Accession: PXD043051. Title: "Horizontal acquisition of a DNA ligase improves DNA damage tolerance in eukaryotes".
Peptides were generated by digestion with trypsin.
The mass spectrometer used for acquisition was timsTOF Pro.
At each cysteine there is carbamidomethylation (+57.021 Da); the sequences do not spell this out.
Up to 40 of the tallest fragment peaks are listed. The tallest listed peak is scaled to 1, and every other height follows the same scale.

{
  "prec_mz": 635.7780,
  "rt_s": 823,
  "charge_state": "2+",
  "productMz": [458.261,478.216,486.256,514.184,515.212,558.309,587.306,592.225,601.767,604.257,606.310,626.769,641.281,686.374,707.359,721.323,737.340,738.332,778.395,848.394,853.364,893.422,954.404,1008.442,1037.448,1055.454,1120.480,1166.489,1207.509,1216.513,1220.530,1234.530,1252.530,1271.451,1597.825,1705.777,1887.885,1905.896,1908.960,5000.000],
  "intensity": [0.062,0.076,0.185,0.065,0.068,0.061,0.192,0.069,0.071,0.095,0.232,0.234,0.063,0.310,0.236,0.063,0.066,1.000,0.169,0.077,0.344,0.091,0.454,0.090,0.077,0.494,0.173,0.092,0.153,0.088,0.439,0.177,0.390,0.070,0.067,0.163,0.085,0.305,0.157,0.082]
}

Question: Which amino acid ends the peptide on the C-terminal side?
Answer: K, lysine.

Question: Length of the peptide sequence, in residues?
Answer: Its length is 11 residues.

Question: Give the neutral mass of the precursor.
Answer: Taking the proton mass 1.00728 off the m/z and then multiplying by 2 gives 1269.541 Da.

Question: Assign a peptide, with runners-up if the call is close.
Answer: {"NTTTDPYDTDK": "99%"}

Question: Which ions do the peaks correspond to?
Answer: {"y4": 478.216, "b5-H2O": 515.212, "PYDTD internal": 592.225, "prec-H2O²⁺": 626.769, "y5": 641.281, "y6": 738.332, "y7": 853.364, "y8": 954.404, "y9-H2O": 1037.448, "y9": 1055.454}
Likely interfering peptide: TVKEEVPDDDATTDDKK, 3+, precursor 635.97. Ions: b4 458.261, b5 587.306, y5 606.310, b6 686.374, y6 707.359, y7 778.395, y8 893.422, y11 1220.530, y15 1705.777